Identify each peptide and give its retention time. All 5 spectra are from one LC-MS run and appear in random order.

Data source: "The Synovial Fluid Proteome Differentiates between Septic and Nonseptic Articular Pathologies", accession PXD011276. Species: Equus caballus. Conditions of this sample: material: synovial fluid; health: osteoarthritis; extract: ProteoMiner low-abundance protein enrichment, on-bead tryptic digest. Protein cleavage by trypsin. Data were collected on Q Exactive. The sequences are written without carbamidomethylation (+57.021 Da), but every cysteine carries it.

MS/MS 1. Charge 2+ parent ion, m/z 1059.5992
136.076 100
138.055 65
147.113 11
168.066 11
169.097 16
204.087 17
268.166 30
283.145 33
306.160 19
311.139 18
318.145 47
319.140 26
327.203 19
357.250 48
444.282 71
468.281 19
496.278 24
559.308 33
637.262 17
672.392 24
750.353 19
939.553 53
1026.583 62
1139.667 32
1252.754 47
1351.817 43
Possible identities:
* ATYFGNIVLLSPAVIDSPLK - 99%
Matched peaks: Imm-Y = 136.076, y4 = 444.282, y10 = 1026.583, y9 = 939.553, y3 = 357.250, y12 = 1252.754, b3-H2O = 318.145, y13 = 1351.817, y5 = 559.308, internal YF-CO = 283.145, y11 = 1139.667, internal PAV = 268.166, internal FGN = 319.140, y6 = 672.392, internal PAVID = 496.278, b7-NH3 = 750.353, internal NIV = 327.203, internal YF = 311.139, b6-NH3 = 637.262, internal PA = 169.097, y1 = 147.113
tR = 69.7 min

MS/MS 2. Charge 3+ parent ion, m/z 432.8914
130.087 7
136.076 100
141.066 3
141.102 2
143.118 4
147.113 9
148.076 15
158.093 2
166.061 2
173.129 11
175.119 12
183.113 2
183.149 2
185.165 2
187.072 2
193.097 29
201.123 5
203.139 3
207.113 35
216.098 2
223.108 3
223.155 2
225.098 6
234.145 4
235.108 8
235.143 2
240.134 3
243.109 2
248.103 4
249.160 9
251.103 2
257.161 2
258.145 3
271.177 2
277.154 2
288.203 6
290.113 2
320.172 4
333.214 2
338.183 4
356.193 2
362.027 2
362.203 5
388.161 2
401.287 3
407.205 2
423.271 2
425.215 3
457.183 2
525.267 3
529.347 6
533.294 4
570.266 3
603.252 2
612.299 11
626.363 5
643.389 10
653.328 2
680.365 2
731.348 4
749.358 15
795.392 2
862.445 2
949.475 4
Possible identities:
* AYISIHSYSQK - 99%
Matched peaks: Imm-Y = 136.076, a2 = 207.113, y6 = 749.358, y5 = 612.299, internal IS-CO = 173.129, y1 = 147.113, internal YI-CO = 249.160, b2 = 235.108, y1-NH3 = 130.087, internal HS = 225.098, internal IS = 201.123, y3 = 362.203, internal SIH = 338.183, y8 = 949.475, y6-H2O = 731.348, internal SIH-H2O = 320.172, y2-NH3 = 258.145, internal SIHS = 425.215, y4 = 525.267, internal SY-CO = 223.108, internal HSY = 388.161, internal SQ = 216.098, internal YI = 277.154, y2-H2O = 257.161, internal SY = 251.103, internal IS-H2O = 183.113, y7 = 862.445
tR = 26.6 min

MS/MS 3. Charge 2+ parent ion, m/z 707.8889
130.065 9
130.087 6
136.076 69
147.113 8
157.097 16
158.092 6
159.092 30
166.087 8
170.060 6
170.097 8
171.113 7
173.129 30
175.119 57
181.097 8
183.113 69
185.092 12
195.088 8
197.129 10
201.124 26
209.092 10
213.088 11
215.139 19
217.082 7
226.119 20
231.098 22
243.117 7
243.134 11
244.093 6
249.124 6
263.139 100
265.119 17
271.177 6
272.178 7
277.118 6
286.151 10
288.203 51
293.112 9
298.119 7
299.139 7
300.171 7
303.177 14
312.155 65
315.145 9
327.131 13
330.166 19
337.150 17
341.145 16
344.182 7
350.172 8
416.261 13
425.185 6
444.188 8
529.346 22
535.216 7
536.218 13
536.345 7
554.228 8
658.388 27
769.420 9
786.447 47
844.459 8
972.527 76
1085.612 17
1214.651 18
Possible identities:
* VTEIWQELLQR - 99%
Matched peaks: y7 = 972.527, b2-H2O = 183.113, b3-H2O = 312.155, y1 = 175.119, y6 = 786.447, Imm-W = 159.092, a2 = 173.129, y5 = 658.388, b2 = 201.124, internal TE = 231.098, y4 = 529.346, b3 = 330.166, internal EI-CO = 215.139, y9 = 1214.651, y8 = 1085.612, y2 = 303.177, y3 = 416.261, internal TE-H2O = 213.088, internal EI = 243.134, y2-NH3 = 286.151, y6-NH3 = 769.420, internal WQ = 315.145, internal WQE = 444.188, internal IW-CO = 272.178, internal IW = 300.171, internal TEI = 344.182, y1-NH3 = 158.092
tR = 59.1 min

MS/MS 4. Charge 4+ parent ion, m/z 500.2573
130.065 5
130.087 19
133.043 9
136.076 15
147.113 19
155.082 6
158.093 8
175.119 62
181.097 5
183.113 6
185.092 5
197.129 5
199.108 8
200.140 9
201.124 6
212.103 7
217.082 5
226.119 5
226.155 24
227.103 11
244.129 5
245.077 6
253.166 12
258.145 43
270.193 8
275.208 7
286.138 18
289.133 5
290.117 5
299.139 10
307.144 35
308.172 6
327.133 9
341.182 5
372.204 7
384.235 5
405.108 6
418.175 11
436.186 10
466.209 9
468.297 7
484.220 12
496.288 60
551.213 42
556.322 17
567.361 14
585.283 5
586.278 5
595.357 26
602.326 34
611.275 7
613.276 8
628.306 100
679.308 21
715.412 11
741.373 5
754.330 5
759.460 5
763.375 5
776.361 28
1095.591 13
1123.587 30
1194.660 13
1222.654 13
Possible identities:
* NLREDIRPEVPKDECK - 99%
Matched peaks: b5 = 628.306, internal IRPE = 496.288, y4 = 551.213, y2 = 307.144, b9 = 1123.587, y6 = 776.361, y5 = 679.308, y1 = 147.113, y1-NH3 = 130.087, b10 = 1222.654, a9 = 1095.591, a10 = 1194.660, y3-H2O = 418.175, y3 = 436.186, a2 = 200.140, Imm-C(cam) = 133.043, b5-NH3 = 611.275, internal DEC = 405.108, y2-NH3 = 290.117, y2-H2O = 289.133, internal PKD = 341.182, b3 = 384.235
tR = 24.2 min

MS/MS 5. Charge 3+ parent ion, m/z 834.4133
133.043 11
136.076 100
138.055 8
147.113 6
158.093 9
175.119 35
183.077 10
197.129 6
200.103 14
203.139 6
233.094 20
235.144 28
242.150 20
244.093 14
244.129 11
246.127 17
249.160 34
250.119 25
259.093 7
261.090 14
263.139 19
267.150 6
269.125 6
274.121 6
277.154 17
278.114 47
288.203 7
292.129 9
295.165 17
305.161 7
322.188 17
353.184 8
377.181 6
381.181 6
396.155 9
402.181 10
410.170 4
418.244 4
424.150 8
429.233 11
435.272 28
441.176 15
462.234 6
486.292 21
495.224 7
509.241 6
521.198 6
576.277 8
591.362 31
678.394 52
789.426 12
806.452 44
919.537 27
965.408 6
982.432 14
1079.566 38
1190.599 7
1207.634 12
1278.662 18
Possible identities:
* YLGQNYDQLQAQCLQSGVLFR - 99%
Matched peaks: Imm-Y = 136.076, y6 = 678.394, internal NY = 278.114, y7 = 806.452, y9 = 1079.566, y1 = 175.119, a2 = 249.160, y5 = 591.362, y3 = 435.272, y8 = 919.537, internal NY-CO = 250.119, internal QL = 242.150, y11 = 1278.662, y2 = 322.188, internal CL-CO = 246.127, b2 = 277.154, b8 = 982.432, internal QA = 200.103, internal DQ = 244.093, y7-NH3 = 789.426, y10 = 1207.634, Imm-C(cam) = 133.043, internal SGV = 244.129, internal QCL = 402.181, y1-NH3 = 158.093, b5 = 576.277, y2-NH3 = 305.161, y10-NH3 = 1190.599, internal CL = 274.121, b8-NH3 = 965.408, b4 = 462.234, internal QNYD = 521.198, y3-NH3 = 418.244
tR = 56.1 min